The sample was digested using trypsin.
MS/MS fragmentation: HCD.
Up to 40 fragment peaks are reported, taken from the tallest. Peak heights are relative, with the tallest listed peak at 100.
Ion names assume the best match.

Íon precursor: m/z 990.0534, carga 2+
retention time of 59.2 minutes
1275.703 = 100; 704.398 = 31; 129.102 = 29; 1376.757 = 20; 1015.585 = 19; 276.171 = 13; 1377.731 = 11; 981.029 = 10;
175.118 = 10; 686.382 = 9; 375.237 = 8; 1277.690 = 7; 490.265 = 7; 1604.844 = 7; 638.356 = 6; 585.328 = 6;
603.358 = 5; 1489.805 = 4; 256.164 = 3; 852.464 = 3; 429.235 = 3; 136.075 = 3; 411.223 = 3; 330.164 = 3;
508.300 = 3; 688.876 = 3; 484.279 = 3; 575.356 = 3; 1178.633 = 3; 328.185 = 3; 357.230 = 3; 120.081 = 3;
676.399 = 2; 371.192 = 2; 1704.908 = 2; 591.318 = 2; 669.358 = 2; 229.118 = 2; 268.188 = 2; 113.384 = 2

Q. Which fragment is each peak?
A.
m/z 1275.703: b11+
m/z 704.398: b6+
m/z 1376.757: y12+
m/z 1015.585: y9+
m/z 276.171: b2+
m/z 981.029: p-H2O++
m/z 175.118: y1+
m/z 686.382: b6-H2O+
m/z 375.237: b3+
m/z 490.265: b4+
m/z 1604.844: y14+
m/z 638.356: b11++
m/z 585.328: b5-H2O+
m/z 603.358: b5+
m/z 852.464: y15++
m/z 429.235: VDLT internal
m/z 136.075: imm. Y
m/z 330.164: DLT internal
m/z 508.300: y9++
m/z 688.876: y12++
m/z 575.356: a5+
m/z 1178.633: y10+
m/z 328.185: VDL internal
m/z 357.230: b3-H2O+
m/z 120.081: imm. F
m/z 676.399: a6+
m/z 229.118: DL internal

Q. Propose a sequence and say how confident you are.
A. FKVDLTPYPTISSINKR (99%)

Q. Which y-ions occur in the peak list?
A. y1, y9, y10, y12, y14 and y15.

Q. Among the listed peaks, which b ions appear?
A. b2, b3, b4, b5, b6 and b11.

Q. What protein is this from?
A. Maleylacetoacetate isomerase (GSTZ1, O43708), residues 176 to 192.

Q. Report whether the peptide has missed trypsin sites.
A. The peptide has 2, after K2 and K16.